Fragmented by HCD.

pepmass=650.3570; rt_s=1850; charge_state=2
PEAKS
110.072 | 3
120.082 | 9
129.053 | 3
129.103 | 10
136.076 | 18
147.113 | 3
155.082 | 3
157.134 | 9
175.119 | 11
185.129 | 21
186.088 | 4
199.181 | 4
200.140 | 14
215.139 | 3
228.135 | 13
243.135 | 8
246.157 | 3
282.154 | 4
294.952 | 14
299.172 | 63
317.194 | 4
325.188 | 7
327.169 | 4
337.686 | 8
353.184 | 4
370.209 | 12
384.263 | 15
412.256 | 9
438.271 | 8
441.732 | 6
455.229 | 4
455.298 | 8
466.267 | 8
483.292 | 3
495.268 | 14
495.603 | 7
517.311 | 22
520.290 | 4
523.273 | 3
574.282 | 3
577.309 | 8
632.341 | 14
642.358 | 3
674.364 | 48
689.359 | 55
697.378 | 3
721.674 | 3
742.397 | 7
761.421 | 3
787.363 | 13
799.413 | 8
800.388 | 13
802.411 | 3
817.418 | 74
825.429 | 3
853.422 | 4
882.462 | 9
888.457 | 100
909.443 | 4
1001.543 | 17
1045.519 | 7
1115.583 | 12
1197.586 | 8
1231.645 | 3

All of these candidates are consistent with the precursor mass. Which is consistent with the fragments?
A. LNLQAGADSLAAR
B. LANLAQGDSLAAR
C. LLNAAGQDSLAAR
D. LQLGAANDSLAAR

Answer: B (LANLAQGDSLAAR). Matched b and y ions by option: 6 for A, 14 for B, 9 for C and 9 for D.

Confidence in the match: high
Annotation: 157.134 is a2, 175.119 is y1, 185.129 is b2, 186.088 is internal-AN, 200.140 is internal-NL-CO, 228.135 is internal-NL, 246.157 is y2, 299.172 is b3, 317.194 is y3, 370.209 is internal-ANLA, 384.263 is a4, 412.256 is b4, 455.298 is a5, 466.267 is b5-NH3, 483.292 is b5, 517.311 is y5, 632.341 is y6, 689.359 is y7, 799.413 is y8-H2O, 800.388 is y8-NH3, 817.418 is y8, 888.457 is y9, 1001.543 is y10, 1115.583 is y11